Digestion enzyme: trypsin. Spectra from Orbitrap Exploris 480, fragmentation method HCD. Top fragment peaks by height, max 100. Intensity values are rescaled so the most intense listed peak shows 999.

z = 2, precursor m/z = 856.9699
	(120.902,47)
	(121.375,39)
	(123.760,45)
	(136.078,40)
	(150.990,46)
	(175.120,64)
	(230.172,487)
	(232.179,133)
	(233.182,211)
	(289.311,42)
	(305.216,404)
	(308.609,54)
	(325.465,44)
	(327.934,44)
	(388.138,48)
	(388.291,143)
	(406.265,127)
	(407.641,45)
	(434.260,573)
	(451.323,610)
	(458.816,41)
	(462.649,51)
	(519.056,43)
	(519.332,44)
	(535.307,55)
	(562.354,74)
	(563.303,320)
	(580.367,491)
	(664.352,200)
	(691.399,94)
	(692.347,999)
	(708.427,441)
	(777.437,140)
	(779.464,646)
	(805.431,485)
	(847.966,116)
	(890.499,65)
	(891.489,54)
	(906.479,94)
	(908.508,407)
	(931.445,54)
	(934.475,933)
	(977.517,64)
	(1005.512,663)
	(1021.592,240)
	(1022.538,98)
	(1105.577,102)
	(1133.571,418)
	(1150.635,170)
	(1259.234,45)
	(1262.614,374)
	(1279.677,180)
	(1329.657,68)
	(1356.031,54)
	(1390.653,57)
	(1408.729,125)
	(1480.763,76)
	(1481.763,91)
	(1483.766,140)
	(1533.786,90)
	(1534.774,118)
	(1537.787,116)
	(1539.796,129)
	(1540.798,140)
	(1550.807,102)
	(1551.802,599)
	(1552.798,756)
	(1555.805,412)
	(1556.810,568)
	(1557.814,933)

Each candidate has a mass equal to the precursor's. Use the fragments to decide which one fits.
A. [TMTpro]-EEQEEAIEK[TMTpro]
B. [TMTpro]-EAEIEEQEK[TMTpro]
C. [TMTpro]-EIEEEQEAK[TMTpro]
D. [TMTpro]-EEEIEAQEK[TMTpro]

D: [TMTpro]-EEEIEAQEK[TMTpro]. b and y ions that find a matching peak: 8 for A, 8 for B, 8 for C and 16 for D.

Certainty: high, 99%
What each peak is: 305.216 [cleaved tag] | 406.265 [a1] | 434.260 [b1] | 451.323 [y1] | 535.307 [a2] | 562.354 [y2-H2O] | 563.303 [b2] | 580.367 [y2] | 664.352 [a3] | 691.399 [y3-NH3] | 692.347 [b3] | 708.427 [y3] | 777.437 [a4] | 779.464 [y4] | 805.431 [b4] | 847.966 [precursor-H2O²⁺] | 890.499 [y5-H2O] | 906.479 [a5] | 908.508 [y5] | 934.475 [b5] | 977.517 [a6] | 1005.512 [b6] | 1021.592 [y6] | 1105.577 [a7] | 1133.571 [b7] | 1150.635 [y7] | 1262.614 [b8] | 1279.677 [y8]